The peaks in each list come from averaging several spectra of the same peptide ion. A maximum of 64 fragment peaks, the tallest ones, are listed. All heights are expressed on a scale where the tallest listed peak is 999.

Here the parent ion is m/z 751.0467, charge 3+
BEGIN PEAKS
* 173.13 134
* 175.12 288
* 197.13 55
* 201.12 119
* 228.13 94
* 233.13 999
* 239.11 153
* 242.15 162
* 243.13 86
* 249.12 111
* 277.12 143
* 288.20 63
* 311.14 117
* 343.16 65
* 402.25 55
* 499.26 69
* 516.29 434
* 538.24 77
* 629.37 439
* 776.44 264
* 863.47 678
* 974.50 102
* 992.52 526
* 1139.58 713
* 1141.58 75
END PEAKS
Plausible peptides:
* TRTHNLEPYFESFINNLR - 0.99
PTMs: none
Elemental formula: C101H151N29O30
Theoretical neutral mass: 2250.1182 Da
Bonds covered: 9 of 17
Residues the ladder does not order: T1-Y9
Matched peaks: 1139.58 y(9), 863.47 y(7), 992.52 y(8), 629.37 y(5), 516.29 y(4), 175.12 y(1), 776.44 y(6), 239.11 int. TH, 277.12 int. FE, 311.14 int. YF, 249.12 int. FE-CO, 974.50 y(8)-H2O, 228.13 int. NL, 243.13 int. LE, 499.26 y(4)-NH3, 288.20 y(2), 402.25 y(3)

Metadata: The origin of the sample is Homo sapiens. Fragmentation used: HCD.